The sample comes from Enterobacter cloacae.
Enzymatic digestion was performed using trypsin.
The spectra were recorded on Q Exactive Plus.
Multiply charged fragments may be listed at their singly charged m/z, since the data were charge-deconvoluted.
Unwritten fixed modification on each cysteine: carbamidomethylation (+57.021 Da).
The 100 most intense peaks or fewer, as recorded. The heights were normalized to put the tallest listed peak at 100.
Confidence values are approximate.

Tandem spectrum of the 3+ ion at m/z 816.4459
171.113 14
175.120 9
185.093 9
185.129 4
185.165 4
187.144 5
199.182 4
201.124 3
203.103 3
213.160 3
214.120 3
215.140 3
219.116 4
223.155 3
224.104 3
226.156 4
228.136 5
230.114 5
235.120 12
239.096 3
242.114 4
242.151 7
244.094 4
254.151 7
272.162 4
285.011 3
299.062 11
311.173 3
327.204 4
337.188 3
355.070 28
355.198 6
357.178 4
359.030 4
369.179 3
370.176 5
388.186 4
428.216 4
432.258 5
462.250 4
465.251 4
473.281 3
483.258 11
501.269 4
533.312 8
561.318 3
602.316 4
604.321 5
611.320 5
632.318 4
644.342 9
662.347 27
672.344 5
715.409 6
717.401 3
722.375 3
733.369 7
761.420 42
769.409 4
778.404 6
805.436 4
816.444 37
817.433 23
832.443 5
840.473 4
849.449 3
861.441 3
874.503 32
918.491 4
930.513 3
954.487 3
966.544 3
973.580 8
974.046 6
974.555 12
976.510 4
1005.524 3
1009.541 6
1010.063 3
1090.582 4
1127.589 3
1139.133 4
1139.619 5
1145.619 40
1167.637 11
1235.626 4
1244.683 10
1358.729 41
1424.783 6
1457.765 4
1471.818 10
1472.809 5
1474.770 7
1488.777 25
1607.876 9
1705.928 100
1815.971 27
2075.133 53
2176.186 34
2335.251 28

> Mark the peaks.
y1 +R 175.120 | y4 +ASV 432.258 | y5 +T 533.312 | y6 +T(+27.99) 662.347 | y7 +V 761.420 | y8 +L 874.503 | y9 +V 973.580 | y11 +GD 1145.619 | y12 +V 1244.683 | y13 +N 1358.729 | y14 +I 1471.818 | y16 +PH 1705.928 | y18++ +IQ 974.046 | y19++ +A 1009.541 | y20 +G 2075.133 | y21 +T 2176.186 | y22++ +T 1139.133 | y23++ +G 1167.637 | b2 +IG 171.113 | b3 +T 272.162 | b6 +TGA 501.269 | b10 976.510 | b15 1474.770 | y6-H2O 644.342 | y17-H2O 1815.971 | b3-H2O 254.151 | b4-H2O 355.198 | b6-H2O 483.258 | b15-NH3 1457.765 | b16-H2O++ 778.404 | precursor+++ 816.444 | int TT-H2O 185.093 | int AI 185.129 | int VL-CO 185.165 | int TT 203.103 | int VL 213.160 | int NV 214.120 | int IN 228.136 | int TGA 230.114 | int PH 235.120 | int IQ 242.151 | int INV 327.204 | int PHIN 462.250 | int PHINV 561.318 | y18++ isotope 974.555 | y14 isotope 1472.809

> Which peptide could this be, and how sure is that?
IGTTGAIQPHINVGDVLVT(+27.99)TASVR - 0.85; alternatively IGTTGAIQPHINVGDVLVTT(+27.99)ASVR - 0.05
The site of the modification is ambiguous.